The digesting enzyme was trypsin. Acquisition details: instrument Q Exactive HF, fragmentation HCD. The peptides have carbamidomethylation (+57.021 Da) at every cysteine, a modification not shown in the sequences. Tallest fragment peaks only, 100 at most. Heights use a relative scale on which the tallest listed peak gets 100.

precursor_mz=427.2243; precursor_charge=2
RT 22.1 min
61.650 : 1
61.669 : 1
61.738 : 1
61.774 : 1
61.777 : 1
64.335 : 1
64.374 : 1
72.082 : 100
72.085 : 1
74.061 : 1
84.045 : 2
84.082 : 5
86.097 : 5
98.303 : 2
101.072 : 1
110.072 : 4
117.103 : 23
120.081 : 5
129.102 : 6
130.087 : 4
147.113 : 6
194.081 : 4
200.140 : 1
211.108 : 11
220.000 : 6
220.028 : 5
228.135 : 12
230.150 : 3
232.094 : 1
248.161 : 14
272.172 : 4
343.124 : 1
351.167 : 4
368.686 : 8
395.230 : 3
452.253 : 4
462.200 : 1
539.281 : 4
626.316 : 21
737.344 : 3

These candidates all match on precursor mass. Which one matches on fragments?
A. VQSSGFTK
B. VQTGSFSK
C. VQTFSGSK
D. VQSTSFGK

A, peptide VQSSGFTK. Matched b and y ions per candidate: 7 for A, 3 for B, 3 for C and 4 for D.

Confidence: 0.99
Fragment annotation:
imm V 72.08
y6 626.32
y2 248.16
b2 228.14
b2-NH3 211.11
y7-H2O(2+) 368.69
y1 147.11
y1-H2O 129.10
imm K-NH3 84.08
imm F 120.08
y5 539.28
y4 452.25
y1-NH3 130.09
y2-H2O 230.15
y7-NH3 737.34
y3 395.23
imm Q-NH3 84.05
imm Q 101.07
int SSG 232.09
a2 200.14
imm T 74.06